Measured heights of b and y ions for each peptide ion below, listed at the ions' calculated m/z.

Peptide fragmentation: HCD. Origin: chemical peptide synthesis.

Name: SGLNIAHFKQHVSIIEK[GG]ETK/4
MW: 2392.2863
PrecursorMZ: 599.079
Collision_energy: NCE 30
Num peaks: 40
145.061 31 b2
147.113 15 y1
248.160 17 y2
258.145 14 b3
372.188 14 b4
377.203 8 y3
431.237 8 y6 2+
444.911 6 b12 3+
473.921 6 b13 3+
485.272 9 b5
511.616 4 b14 3+
531.295 5 y8 2+
549.311 6 b15 3+
556.309 3 b6
580.830 12 y9 2+
613.336 13 y14 3+
617.328 13 b11 2+
619.341 30 y4
637.015 23 y15 3+
649.359 5 y10 2+
666.862 15 b12 2+
674.709 26 y16 3+
693.368 9 b7
710.378 21 b13 2+
712.724 100 y17 3+
713.388 74 y11 2+
748.384 45 y5
750.418 85 y18 3+
766.920 22 b14 2+
769.425 89 y19 3+
823.462 12 b15 2+
850.970 14 y13 2+
861.468 37 y6
887.984 4 b16 2+
919.500 16 y14 2+
955.018 20 y15 2+
974.552 16 y7
1011.560 5 y16 2+
1061.584 51 y8
1160.652 8 y9

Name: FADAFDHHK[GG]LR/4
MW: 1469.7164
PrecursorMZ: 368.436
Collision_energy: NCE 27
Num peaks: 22
175.119 17 y1
219.113 16 b2
265.674 2 y3 2+
268.824 2 y5 3+
288.203 21 y2
334.140 19 b3
334.204 20 y4 2+
356.190 4 y7 3+
379.869 8 y8 3+
402.733 71 y5 2+
405.177 4 b4
418.211 7 y9 3+
441.890 2 y10 3+
460.246 41 y6 2+
471.199 4 b8 2+
530.341 33 y3
533.781 71 y7 2+
569.299 100 y8 2+
626.813 79 y9 2+
667.400 54 y4
804.459 7 y5
919.486 7 y6

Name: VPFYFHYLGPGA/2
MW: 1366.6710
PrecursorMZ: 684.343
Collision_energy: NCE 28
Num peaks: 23
197.128 17 b2
244.129 55 y3
301.151 51 y4
344.197 9 b3
396.197 2 b6 2+
414.235 7 y5
477.729 4 b7 2+
507.260 3 b4
534.271 2 b8 2+
562.782 4 b9 2+
577.298 7 y6
634.809 100 y11 2+
639.819 8 b11 2+
654.329 3 b5
714.357 4 y7
791.388 7 b6
861.425 11 y8
954.451 9 b7
1024.489 16 y9
1067.535 19 b8
1124.556 20 b9
1171.557 26 y10
1268.610 8 y11

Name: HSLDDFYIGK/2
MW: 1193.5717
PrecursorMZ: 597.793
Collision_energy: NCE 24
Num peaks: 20
147.113 16 y1
204.134 82 y2
225.098 66 b2
317.218 31 y3
338.182 9 b3
439.688 3 b7 2+
453.209 12 b4
480.282 9 y4
496.230 4 b8 2+
524.740 3 b9 2+
568.236 28 b5
627.350 33 y5
715.305 24 b6
742.377 14 y6
857.404 20 y7
878.368 64 b7
970.488 72 y8
991.452 68 b8
1048.473 14 b9
1057.520 100 y9

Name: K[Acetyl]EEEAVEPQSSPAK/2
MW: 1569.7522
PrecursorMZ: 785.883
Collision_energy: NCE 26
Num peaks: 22
147.113 2 y1
218.150 1 y2
300.155 62 b2
315.203 23 y3
402.235 10 y4
429.198 38 b3
489.267 9 y5
558.241 29 b4
617.325 2 y6
629.278 24 b5
714.378 100 y7
728.346 24 b6
843.421 72 y8
857.389 20 b7
942.489 49 y9
1013.526 45 y10
1082.500 2 b9
1142.569 28 y11
1169.532 2 b10
1256.564 3 b11
1271.611 55 y12
1400.654 10 y13